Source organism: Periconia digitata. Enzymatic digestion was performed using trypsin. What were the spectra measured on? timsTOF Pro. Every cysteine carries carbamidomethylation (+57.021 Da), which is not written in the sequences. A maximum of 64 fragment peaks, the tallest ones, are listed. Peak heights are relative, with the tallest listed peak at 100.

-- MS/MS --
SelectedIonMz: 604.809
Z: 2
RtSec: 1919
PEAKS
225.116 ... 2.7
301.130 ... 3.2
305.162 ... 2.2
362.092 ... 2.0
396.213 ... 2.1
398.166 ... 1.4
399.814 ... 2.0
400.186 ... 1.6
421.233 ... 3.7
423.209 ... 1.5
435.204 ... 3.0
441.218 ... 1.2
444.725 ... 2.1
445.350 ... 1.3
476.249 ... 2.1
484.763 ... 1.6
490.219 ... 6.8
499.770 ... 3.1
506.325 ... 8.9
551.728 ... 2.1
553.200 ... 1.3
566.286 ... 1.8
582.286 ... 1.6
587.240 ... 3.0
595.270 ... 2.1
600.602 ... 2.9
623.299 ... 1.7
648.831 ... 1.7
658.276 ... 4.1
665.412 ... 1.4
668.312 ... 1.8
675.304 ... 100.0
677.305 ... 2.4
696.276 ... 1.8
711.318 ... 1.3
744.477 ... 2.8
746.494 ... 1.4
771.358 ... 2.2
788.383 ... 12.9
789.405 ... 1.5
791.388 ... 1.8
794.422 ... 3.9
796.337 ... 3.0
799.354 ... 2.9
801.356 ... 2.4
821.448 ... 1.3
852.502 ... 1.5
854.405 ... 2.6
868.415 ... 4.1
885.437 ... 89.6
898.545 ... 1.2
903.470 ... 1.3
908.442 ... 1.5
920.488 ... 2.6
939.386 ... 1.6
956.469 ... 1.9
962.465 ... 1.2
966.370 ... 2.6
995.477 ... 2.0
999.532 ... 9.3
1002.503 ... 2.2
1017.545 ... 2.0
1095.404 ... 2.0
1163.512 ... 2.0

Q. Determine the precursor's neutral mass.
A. 1207.603 Da [(m/z − 1.00728) × 2].

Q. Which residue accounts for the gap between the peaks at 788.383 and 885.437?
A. A residue mass of 97.053, that of proline (P), matches the observed gap of 97.054.

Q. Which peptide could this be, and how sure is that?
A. [-17.0265]-QVLPIANGEER - 0.99

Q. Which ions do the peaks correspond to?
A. {"y4": 490.22, "y9++": 499.77, "PIANGE internal": 582.29, "y5-NH3": 587.24, "y6-NH3": 658.28, "y6": 675.30, "y7-NH3": 771.36, "y7": 788.38, "y8-NH3": 868.42, "y8": 885.44}

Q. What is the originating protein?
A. Fumarylacetoacetase (PDIGIT_LOCUS1155, A0A9W4XPR8), residues 384 to 394.

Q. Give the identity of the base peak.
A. The ion observed at m/z 675.304 is y6. It represents the last 6 residues (ANGEER), charge 1+.

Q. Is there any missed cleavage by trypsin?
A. None present.

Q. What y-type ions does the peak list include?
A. y4, y6, y7, y8 and y9.